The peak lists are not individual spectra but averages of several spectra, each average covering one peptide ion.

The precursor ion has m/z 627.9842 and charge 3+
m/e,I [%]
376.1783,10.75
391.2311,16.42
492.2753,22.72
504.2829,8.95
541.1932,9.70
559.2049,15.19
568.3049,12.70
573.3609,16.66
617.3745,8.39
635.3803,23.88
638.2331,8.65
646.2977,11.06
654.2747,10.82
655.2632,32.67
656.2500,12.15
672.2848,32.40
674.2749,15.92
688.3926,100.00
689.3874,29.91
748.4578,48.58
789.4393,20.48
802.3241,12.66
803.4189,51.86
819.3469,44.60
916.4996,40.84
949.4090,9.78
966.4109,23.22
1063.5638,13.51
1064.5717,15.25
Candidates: {"SGGDQNLFFLDPVTPFK": "very high, 99%"}
Modified residues: none
Molecular formula: C88H128N20O26
Theoretical neutral mass: 1880.9309 Da
Matched intensity: 71%
Peak labels: 391.23 y(3)+ | 492.28 y(4)+ | 688.39 y(6)+ | 803.42 y(7)+ | 916.50 y(8)+ | 1063.56 y(9)+ | 559.20 b(6)+ | 672.28 b(7)+ | 819.35 b(8)+ | 966.41 b(9)+ | 541.19 b(6)-H2O+ | 654.27 b(7)-H2O+ | 655.26 b(7)-NH3+ | 802.32 b(8)-NH3+ | 376.18 int FLD | 689.39 y(6)+ isotope | 1064.57 y(9)+ isotope

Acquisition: The specimen is from Zea mays. The fragments were produced by CID.